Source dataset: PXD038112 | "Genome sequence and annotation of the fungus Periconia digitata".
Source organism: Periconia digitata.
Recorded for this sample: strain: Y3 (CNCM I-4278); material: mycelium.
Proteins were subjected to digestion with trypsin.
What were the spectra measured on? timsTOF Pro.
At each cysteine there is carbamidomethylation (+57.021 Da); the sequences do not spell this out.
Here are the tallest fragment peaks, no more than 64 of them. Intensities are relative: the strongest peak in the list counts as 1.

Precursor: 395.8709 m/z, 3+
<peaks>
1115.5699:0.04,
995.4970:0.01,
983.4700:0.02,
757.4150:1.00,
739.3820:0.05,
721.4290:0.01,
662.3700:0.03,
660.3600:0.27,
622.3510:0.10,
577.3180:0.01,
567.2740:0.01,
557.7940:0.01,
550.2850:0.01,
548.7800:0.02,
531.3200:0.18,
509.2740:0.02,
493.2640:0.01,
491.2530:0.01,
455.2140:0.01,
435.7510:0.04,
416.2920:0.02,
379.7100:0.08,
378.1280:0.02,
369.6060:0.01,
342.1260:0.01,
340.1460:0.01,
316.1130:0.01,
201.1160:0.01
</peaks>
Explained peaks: 416.2920 is y3 +LKR | 531.3200 is y4 +D | 660.3600 is y5 +E | 757.4150 is y6 +P | 435.7510 is y7^2+ +L | 493.2640 is y8^2+ +D | 316.1130 is b3 +AED | 548.7800 is y9-H2O^2+ | 342.1260 is int(PED)
Sequences that fit:
#1 AEDLPEDLKR, probability 99%
Elemental formula: C50H84N14O19
Mass error: -10.8 ppm
Explained intensity: 76%
Bond coverage: 6 of 9
From protein: W2 domain-containing protein (PDIGIT_LOCUS7824, A0A9W4UEJ7)
Position in protein: 238-247
Organism: Periconia digitata
Precursor neutral mass: 1184.591 Da